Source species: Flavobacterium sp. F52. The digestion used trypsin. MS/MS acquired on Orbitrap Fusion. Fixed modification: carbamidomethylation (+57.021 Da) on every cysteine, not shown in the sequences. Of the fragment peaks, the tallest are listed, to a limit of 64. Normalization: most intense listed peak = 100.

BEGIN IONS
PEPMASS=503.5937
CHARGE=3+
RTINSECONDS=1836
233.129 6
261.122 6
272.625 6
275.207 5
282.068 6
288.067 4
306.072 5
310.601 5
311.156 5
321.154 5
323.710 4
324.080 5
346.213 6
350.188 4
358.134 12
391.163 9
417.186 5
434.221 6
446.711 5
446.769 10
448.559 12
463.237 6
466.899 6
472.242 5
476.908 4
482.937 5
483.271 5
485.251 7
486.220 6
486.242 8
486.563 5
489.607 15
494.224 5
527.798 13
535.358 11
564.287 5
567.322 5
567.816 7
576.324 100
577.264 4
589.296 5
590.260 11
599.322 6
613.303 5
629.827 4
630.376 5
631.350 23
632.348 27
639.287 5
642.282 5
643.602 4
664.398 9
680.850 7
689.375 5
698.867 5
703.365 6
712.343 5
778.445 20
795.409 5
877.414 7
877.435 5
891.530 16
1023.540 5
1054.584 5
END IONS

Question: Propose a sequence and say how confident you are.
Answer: NDQPYINEFLKK (confident, 99%)

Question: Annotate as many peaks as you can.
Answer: int. PY-CO 233.129; int. PY 261.122; y2 275.207; b3 358.134; int. NEF 391.163; y8++ 527.798; y4 535.358; y9-H2O++ 567.322; y9-NH3++ 567.816; y9++ 576.324; y10-H2O++ 631.350; y5 664.398; y6 778.445; y7 891.530; y8 1054.584

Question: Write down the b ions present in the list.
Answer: b3.

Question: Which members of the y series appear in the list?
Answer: y2, y4, y5, y6, y7, y8 and y9.

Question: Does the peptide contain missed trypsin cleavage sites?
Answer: Yes: after K11 (1 in all).